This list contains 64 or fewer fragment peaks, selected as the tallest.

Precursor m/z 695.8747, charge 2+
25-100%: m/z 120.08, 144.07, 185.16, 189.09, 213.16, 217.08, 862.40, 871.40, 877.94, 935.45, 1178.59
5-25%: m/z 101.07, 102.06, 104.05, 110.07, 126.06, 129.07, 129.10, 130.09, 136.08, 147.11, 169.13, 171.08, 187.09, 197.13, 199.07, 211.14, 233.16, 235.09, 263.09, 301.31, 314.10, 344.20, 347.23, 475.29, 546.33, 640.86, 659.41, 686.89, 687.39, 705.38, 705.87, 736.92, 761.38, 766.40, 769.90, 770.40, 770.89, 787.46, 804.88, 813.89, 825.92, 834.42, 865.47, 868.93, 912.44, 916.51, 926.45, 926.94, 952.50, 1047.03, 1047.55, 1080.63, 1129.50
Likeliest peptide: LVMMEQIAQSLK
Assignment confidence: confident
Mods: none | Matched intensity: 27% | Backbone bonds with an ion: 9 of 11 | Organism: Mus musculus | Order taken from the database: L1-V2, S10-L11
Peaks accounted for:
* 147.11 = y1+
* 347.23 = y3+
* 475.29 = y4+
* 546.33 = y5+
* 659.41 = y6+
* 787.46 = y7+
* 916.51 = y8+
* 1047.55 = y9+
* 1178.59 = y10+
* 213.16 = b2+
* 344.20 = b3+
* 129.10 = y1-H2O+
* 130.09 = y1-NH3+
* 185.16 = a2+
* 101.07 = immonium Q
* 102.06 = immonium E
* 104.05 = immonium M

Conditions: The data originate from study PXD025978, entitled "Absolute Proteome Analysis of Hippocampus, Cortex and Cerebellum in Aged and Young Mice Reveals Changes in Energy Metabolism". Sampled organism(s): Mus musculus. Label-free total protein approach proteomics comparing young (1 month) and aged (22 month) mouse brains. Hippocampus, frontal cortex and cerebellum from five animals per age group were analysed to assess age-related changes in energy metabolism and neurotransmission proteins. Experimental condition: strain: C57BL/10J; extract: SDS lysate, MED FASP LysC and trypsin digest. Enzyme used for proteolysis: trypsin. The fragmentation method was HCD, and the measurements were made on Q Exactive HF.